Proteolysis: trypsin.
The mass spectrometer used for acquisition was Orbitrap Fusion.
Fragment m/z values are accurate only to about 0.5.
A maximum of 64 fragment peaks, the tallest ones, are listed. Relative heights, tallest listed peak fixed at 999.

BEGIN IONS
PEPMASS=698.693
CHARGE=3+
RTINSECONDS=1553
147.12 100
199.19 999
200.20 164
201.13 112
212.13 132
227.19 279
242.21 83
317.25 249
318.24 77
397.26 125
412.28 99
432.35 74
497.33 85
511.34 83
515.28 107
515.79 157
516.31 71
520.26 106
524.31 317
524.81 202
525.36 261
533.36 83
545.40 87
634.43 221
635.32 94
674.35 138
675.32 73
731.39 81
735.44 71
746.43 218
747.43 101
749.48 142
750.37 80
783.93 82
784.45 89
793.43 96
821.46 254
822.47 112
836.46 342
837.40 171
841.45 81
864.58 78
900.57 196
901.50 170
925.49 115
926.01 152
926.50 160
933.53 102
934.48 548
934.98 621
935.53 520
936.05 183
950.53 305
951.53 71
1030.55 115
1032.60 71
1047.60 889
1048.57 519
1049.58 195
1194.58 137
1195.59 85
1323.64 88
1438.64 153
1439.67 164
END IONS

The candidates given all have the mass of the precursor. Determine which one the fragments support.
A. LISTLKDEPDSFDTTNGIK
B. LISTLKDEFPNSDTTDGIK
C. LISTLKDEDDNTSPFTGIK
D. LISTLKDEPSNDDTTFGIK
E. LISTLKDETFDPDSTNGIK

Final answer: B, LISTLKDEFPNSDTTDGIK. Matched b and y ion counts: 10 for A, 17 for B, 10 for C, 9 for D and 9 for E.

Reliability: 0.99
Peaks accounted for: 147.12 y1, 199.19 a2, 227.19 b2, 242.21 y2-H2O, 317.25 y3, 397.26 b4-H2O, 432.35 y4, 524.31 y10++ or b9++, 533.36 y5, 634.43 y6, 635.32 y6 iso1, 749.48 y7, 750.37 y7 iso1, 783.93 y14++, 836.46 y8, 837.40 y8 iso1, 900.57 b8, 925.49 y17-H2O++, 934.48 y17++, 950.53 y9, 951.53 y9 iso1, 1047.60 b9 or y10, 1194.58 y11, 1195.59 y11 iso1, 1323.64 y12, 1438.64 y13, 1439.67 y13 iso1